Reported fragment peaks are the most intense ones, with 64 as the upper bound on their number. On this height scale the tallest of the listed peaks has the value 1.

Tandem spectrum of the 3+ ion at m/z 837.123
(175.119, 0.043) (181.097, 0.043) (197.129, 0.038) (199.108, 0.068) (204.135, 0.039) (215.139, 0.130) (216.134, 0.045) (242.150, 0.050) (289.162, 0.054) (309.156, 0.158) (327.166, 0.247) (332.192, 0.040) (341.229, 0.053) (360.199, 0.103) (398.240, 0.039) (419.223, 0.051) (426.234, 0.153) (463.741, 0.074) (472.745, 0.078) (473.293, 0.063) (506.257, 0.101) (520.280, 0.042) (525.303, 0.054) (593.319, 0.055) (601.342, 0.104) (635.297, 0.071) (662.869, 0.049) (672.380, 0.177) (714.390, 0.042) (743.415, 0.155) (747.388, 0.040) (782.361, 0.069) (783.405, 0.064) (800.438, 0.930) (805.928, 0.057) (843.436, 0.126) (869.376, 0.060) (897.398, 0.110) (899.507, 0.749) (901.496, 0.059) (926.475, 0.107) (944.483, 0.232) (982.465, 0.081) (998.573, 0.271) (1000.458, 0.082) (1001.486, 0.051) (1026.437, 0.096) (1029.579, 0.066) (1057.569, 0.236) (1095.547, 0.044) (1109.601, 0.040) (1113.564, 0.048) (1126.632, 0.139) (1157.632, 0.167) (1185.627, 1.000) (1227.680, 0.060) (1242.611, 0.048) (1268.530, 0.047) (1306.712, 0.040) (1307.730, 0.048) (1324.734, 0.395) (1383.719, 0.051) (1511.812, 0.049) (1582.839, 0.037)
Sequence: IARPEFETLQPTQVVGAAQIANR (prob. 99%)
Cleavages seen: 17 of 22 | Precursor neutral mass: 2508.347 Da
Matched peaks:
  175.119 y1
  181.097 PT-H2O internal
  197.129 TL-H2O internal
  199.108 PT internal
  215.139 TL internal
  242.150 LQ internal
  289.162 y2
  309.156 QPT-H2O internal
  327.166 QPT internal
  341.229 b3
  360.199 y3
  426.234 PTQV internal
  463.741 b8-H2O(2+)
  472.745 b8(2+)
  520.280 b9-H2O(2+)
  525.303 PTQVV internal
  593.319 b10(2+)
  601.342 y5
  662.869 y13(2+)
  672.380 y6
  714.390 b6
  743.415 y7
  747.388 b13-H2O(2+)
  783.405 y8-NH3
  800.438 y8
  805.928 b14(2+)
  843.436 b7
  899.507 y9
  926.475 b8-H2O
  944.483 b8
  998.573 y10
  1029.579 a9
  1057.569 b9
  1109.601 y11-NH3
  1126.632 y11
  1157.632 a10
  1185.627 b10
  1227.680 y12
  1306.712 y13-H2O
  1324.734 y13
  1383.719 b12
Probably co-isolated: EIETYHNLLEGGQEDFESSGAGK/3 at m/z 837.38, with y2 204.135, y4 332.192, y5 419.223, y6 506.257, y7 635.297, y9 897.398, y10 1026.437, b9 1113.564

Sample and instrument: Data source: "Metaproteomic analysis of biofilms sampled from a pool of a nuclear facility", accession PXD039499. Conditions of this sample: organism: biofilm bacterial community (Sphingomonas, Caulobacter, Acidovorax); material: biofilm scraped from pool wall; setting: storage pool for radioactive materials in a nuclear facility. Proteins were cut into peptides with trypsin. Source instrument: Q Exactive HF.